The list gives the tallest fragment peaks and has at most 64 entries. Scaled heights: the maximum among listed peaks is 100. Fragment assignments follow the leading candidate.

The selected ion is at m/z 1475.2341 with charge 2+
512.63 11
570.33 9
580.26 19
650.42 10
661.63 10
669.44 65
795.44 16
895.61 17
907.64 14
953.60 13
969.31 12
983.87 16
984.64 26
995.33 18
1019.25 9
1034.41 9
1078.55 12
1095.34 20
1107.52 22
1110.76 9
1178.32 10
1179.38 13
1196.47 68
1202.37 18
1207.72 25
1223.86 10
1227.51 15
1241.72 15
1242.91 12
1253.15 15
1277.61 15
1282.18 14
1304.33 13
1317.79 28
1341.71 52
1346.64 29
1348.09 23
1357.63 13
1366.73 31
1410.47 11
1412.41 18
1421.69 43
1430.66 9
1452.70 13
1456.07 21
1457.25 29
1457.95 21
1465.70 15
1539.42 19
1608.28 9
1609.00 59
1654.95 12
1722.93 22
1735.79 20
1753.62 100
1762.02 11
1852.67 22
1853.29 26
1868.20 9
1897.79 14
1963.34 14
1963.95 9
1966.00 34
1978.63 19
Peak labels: 669.44 y7, 984.64 y10, 1196.47 y12, 1609.00 y16, 1722.93 y17, 570.33 b7, 1227.51 b12, 1341.71 b13, 1753.62 b17, 1966.00 b19, 953.60 b10-H2O, 1421.69 b14-NH3, 1735.79 b17-H2O
Call: AGGLGDVIC(cam)QQQNPTTIVIDSLPDAPAQA (confidence 0.90)
Modifications: carbamidomethylation on C9
Error: -0.4 ppm
Share of listed intensity explained: 39%
Bonds covered: 6 of 28
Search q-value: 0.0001
Residues the ladder does not order: A1-V7, I8-Q12, P14-I17, V18-I19, D20-L22, P23-A29

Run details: Sample species: Verticillium longisporum. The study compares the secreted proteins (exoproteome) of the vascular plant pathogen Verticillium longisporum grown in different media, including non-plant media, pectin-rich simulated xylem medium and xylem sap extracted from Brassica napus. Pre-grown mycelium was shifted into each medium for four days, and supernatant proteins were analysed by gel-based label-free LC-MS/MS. Conditions of this sample: strain: Vl43; material: culture supernatant (exoproteome); medium: simulated xylem medium; time: 4 days in test medium after 4 days pre-culture. enzyme=trypsin. Spectra from LTQ Orbitrap Velos, fragmentation method CID. The fragment scans are low resolution (about ±0.5 m/z).